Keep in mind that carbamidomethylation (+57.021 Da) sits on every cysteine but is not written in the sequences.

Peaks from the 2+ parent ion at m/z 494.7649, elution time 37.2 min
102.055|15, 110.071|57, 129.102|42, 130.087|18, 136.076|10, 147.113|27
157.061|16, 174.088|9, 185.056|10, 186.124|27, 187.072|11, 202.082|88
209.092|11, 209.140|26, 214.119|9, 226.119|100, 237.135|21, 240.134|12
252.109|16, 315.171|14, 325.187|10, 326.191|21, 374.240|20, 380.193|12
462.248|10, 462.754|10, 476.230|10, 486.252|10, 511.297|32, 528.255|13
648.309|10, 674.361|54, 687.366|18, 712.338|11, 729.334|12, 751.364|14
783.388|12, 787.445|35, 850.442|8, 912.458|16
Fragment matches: 147.11 is y1 +K | 374.24 is y3 +NI | 511.30 is y4 +H | 674.36 is y5 +Y | 787.45 is y6 +L | 202.08 is b2 +SN | 315.17 is b3 +L | 729.33 is b6 +YHN | 129.10 is y1-H2O | 130.09 is y1-NH3 | 185.06 is b2-NH3 | 174.09 is a2 | 486.25 is precursor-NH3(2+) | 252.11 is HN internal | 528.26 is NLYH internal | 110.07 is imm. H | 136.08 is imm. Y
Proposed peptide: SNLYHNIK (99%)
Modified residues: none; Chemical formula: C44H69N13O13; Theoretical neutral mass: 987.5138 Da; Mass error: +1.5 ppm; Matched intensity: 53%; Precursor neutral mass: 987.515 Da; Order taken from the database: S1-N2

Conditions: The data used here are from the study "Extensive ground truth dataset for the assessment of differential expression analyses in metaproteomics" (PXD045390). Protein digestion was performed with trypsin. Acquired on Orbitrap Exploris 480 with HCD.